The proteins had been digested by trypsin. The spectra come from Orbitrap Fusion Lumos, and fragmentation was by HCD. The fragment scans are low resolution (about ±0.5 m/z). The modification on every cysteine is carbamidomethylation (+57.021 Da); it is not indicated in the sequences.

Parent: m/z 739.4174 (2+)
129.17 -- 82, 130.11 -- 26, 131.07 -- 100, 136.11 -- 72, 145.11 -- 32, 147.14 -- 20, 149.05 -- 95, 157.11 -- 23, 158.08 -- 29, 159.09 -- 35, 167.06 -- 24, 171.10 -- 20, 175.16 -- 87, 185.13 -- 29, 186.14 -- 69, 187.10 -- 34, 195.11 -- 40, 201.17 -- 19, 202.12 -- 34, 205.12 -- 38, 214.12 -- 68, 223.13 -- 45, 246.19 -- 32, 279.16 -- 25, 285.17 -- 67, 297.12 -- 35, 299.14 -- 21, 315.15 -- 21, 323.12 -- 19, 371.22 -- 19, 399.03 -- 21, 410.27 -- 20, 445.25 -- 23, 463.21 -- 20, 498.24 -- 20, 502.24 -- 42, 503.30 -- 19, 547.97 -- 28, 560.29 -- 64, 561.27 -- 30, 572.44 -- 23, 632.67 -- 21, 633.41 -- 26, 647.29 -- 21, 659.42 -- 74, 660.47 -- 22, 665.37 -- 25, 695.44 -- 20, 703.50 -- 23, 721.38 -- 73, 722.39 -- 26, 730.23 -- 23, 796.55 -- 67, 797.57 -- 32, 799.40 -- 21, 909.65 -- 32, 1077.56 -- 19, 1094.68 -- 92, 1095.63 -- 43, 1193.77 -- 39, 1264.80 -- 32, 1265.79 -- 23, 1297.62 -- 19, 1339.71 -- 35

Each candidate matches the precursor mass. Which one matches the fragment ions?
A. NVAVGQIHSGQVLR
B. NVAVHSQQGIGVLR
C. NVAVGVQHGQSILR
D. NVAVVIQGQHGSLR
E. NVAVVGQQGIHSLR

Candidate A, NVAVGQIHSGQVLR. Matched b and y ions stand at 14 for A, 8 for B, 9 for C, 10 for D and 10 for E.

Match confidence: secure, 99%
Matched peaks:
y1 175.16
y5 572.44
y6 659.42
y7 796.55
y7^2+ 399.03
y8 909.65
y10 1094.68
y10^2+ 547.97
y11 1193.77
y12 1264.80
b2 214.12
b3 285.17
b8^2+ 410.27
y1-H2O 157.11
y1-NH3 158.08
y10-NH3 1077.56
b7-NH3 665.37
a2 186.14
y6 13C 660.47
y7 13C 797.57
y10 13C 1095.63
y12 13C 1265.79